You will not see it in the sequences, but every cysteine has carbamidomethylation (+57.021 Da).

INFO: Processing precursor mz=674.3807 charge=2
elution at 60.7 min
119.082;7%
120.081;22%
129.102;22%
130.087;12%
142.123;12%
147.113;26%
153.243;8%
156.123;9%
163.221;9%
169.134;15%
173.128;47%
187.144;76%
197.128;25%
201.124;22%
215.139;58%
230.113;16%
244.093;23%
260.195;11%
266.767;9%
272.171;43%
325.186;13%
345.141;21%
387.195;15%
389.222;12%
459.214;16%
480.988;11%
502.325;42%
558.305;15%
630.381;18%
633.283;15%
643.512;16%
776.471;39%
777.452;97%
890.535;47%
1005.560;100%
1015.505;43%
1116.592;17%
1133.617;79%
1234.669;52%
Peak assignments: 147.113 y(1) +K | 260.195 y(2) +L | 502.325 y(4) +Q[Deamidated]L | 630.381 y(5) +Q | 777.452 y(6) +F | 389.222 y(6)^2 | 890.535 y(7) +I | 1005.560 y(8) +D | 1133.617 y(9) +Q | 1234.669 y(10) +T | 215.139 b(2) +IT | 129.102 y(1)-H2O | 130.087 y(1)-NH3 | 1116.592 y(9)-NH3 | 558.305 y(9)-H2O^2 | 197.128 b(2)-H2O | 325.186 b(3)-H2O | 187.144 a(2) | 230.113 TQ internal | 244.093 QD internal | 345.141 TQD internal | 120.081 immonium F
Call: ITQDIFQQ[Deamidated]LLK [probable, 85%] / ITQDIFQ[Deamidated]QLLK [unlikely, 10%]
Elemental formula: C62H102N14O19 | Calculated monoisotopic mass: 1346.7446 Da | Mass error: +1.7 ppm | Intensity explained: 70% | Backbone bonds with an ion: 9 of 10 | Protein match: Methionine--tRNA ligase, cytoplasmic (MARS1, P56192) | Residues: 365-375 | Taxon: Homo sapiens | Precursor neutral mass: 1346.747 Da

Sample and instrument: Source organism: Homo sapiens. The protein sample was treated with trypsin for digestion. Fragmentation used: HCD.